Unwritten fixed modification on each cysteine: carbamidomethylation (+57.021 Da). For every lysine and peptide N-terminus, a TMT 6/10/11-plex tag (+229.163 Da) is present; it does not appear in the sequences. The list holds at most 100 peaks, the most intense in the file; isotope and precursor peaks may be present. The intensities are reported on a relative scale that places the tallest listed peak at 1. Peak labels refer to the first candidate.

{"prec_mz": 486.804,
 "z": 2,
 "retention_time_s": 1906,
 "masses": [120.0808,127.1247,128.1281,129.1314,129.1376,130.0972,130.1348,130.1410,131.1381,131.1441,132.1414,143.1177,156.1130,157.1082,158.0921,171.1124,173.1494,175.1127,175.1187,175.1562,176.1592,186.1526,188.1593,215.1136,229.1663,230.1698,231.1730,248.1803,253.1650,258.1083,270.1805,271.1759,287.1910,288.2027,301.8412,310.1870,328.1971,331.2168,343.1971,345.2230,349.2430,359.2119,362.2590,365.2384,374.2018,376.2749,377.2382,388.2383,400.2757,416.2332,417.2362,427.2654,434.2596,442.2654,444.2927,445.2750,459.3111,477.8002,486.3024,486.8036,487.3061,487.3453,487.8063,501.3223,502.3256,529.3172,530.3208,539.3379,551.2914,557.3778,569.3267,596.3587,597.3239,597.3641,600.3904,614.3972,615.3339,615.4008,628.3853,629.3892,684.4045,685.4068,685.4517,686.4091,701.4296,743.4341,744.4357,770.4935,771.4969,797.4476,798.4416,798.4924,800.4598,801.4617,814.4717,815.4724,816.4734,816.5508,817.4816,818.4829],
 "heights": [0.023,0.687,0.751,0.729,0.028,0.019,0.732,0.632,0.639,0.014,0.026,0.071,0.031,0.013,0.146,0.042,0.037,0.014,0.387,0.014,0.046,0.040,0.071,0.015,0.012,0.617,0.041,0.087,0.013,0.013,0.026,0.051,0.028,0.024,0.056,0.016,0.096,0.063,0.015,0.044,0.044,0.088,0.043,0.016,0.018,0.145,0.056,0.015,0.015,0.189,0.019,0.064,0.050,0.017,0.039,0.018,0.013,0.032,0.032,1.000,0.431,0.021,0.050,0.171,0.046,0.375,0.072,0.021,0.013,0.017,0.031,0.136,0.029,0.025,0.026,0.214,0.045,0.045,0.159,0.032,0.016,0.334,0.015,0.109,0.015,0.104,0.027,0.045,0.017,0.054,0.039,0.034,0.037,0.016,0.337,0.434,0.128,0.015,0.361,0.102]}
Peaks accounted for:
m/z 175.1187: y1 +R
m/z 288.2027: y2 +L
m/z 345.2230: y3 +G
m/z 444.2927: y4 +V
m/z 557.3778: y5 +I
m/z 614.3972: y6 +G
m/z 359.2119: b1 +E
m/z 416.2332: b2 +G
m/z 529.3172: b3 +I
m/z 628.3853: b4 +V
m/z 685.4068: b5 +G
m/z 798.4924: b6 +L
m/z 157.1082: y1-H2O
m/z 158.0921: y1-NH3
m/z 271.1759: y2-NH3
m/z 328.1971: y3-NH3
m/z 427.2654: y4-NH3
m/z 331.2168: a1
m/z 388.2383: a2
m/z 501.3223: a3
m/z 600.3904: a4
m/z 770.4935: a6
m/z 477.8002: prec-H2O 2+
m/z 486.8036: prec 2+
m/z 143.1177: int. GI-CO
m/z 171.1124: int. GI
m/z 270.1805: int. GIV
m/z 230.1698: cleaved tag
m/z 127.1247: tag reporter
m/z 128.1281: tag reporter
m/z 129.1314: tag reporter
m/z 129.1376: tag reporter
m/z 130.1348: tag reporter
m/z 130.1410: tag reporter
m/z 131.1381: tag reporter
m/z 131.1441: tag reporter
m/z 132.1414: tag reporter 13C
m/z 231.1730: cleaved tag 13C
m/z 417.2362: b2 13C
m/z 487.3061: prec 2+ 13C
m/z 487.8063: prec 2+ 13C2
m/z 502.3256: a3 13C
m/z 530.3208: b3 13C
m/z 615.4008: y6 13C
m/z 629.3892: b4 13C
m/z 686.4091: b5 13C
m/z 771.4969: a6 13C
Sequence: EGIVGLR
Probability correct: 99%
Also possible: none
Calculated monoisotopic mass: 971.5967 Da | Share of listed intensity explained: 76% | Cleavages seen: 6 of 6 | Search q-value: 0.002 | Protein match: Chaperonin containing T-complex polypeptide subunit zeta (H9AWU2) | Measured neutral mass: 971.593 Da | Residues the ladder does not order: none

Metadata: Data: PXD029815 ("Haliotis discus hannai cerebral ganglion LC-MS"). The specimen is from Haliotis discus hannai. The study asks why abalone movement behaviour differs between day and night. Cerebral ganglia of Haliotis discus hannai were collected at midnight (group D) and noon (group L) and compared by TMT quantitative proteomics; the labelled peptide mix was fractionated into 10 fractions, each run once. Sample details: run type: fraction series; material: cerebral ganglion; time of day: 00:00 (group D) and 12:00 (group L) mixed in TMT set. The protease here was trypsin. MS instrument: LTQ FT | fragmentation: HCD.